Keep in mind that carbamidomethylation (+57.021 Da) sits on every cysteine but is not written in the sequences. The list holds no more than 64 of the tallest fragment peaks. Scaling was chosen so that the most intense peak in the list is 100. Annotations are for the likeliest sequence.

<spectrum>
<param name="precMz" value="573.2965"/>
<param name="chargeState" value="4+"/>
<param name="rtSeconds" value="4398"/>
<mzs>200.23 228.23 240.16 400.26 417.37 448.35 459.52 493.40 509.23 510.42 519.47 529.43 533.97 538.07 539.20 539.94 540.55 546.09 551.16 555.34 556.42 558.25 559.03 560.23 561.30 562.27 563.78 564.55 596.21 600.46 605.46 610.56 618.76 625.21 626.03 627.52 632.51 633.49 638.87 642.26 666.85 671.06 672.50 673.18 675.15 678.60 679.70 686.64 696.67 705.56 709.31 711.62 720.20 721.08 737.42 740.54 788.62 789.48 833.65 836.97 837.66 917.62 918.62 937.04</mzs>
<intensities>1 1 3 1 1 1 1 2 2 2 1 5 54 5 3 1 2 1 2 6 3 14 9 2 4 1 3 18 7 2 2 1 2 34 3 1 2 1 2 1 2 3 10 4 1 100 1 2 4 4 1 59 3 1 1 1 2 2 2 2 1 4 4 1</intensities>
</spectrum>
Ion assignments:
ion	m/z
y14++	696.67
y15+++ +H	510.42
y17++ +GS	836.97
y17+++	558.25
y18+++ +L	596.21
y19+++ +S	625.21
y20+++ +C	678.60
y21+++ +V	711.62
y20-H2O+++	672.50
b3-H2O+	240.16
Candidate peptides: {"GTVCSLGSHDGVGMVFGK[+8.0142]PIAGK[+8.0142]": "99%"}
Modified residues: a heavy SILAC label on K18 and a heavy SILAC label on K23 | Elemental formula: C86[13C]12H160N24[15N]4O30S2 | Error: -0.5 ppm | Cleavages seen: 7 of 22 | Protein: Type II NADH:quinone oxidoreductase (SAV0941, Q99VE0) | Protein positions: 351-373 | Observed mass: 2289.157 Da

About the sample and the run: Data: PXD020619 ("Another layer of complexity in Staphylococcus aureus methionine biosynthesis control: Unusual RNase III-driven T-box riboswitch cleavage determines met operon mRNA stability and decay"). Taxonomy: Staphylococcus aureus subsp. aureus str. Newman. Cleavage enzyme: trypsin. The fragmentation method was CID. MS2 resolution: low (0.5 m/z tolerance).